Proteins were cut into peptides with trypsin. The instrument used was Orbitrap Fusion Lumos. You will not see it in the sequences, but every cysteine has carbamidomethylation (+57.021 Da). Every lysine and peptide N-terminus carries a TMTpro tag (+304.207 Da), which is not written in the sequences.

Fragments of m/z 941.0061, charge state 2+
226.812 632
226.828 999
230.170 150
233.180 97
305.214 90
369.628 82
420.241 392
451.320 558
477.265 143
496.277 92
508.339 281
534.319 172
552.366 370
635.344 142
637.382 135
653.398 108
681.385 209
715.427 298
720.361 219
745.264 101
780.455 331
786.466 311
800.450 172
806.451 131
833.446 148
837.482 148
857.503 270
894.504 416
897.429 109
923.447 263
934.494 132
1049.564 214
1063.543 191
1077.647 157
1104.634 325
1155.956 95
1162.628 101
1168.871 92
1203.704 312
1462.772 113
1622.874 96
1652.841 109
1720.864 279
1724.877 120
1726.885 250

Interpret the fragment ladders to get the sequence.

The precursor at m/z 941.0061 with charge 2+ has a neutral mass of 1879.998 Da.

For the y series, read from the C-terminus and start from water plus a proton (19.018):
y1 451.320: +432.302 = K(+304.21)
y2 508.339: +57.019 = G
y3 637.382: +129.043 = E
y4 800.450: +163.068 = Y
Gap between the last y ion and the whole peptide (MH+): 1080.55 = a stretch that the mass alone does not identify

b ions read from the N-terminal end; the starting point is a proton (1.007):
b1 420.241: +419.234 = D with the terminal +304.21
b2 477.265: +57.024 = G
b4 720.361: +243.096 = possibly D + Q, or E + N, or G + W (order not shown)
b5 833.446: +113.085 = L/I
b6 934.494: +101.048 = T

Across the two ladders, b 934.494 to the complement of y 800.450: 147.07 = F

Combined: DG[243.096]LTFYEGK. These steps give only the mass of each gap. L is written for L/I.

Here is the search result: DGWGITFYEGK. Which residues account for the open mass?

WG weighs 243.101, for the gap of 243.096.
Whole peptide: calculated 1879.997 Da, measured 1879.998.

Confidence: very strong, 99%
Annotation: 305.214 -> whole tag, 420.241 -> b1, 451.320 -> y1, 477.265 -> b2, 508.339 -> y2, 635.344 -> a3, 637.382 -> y3, 720.361 -> b4, 800.450 -> y4, 833.446 -> b5, 934.494 -> b6, 1063.543 -> b7-H2O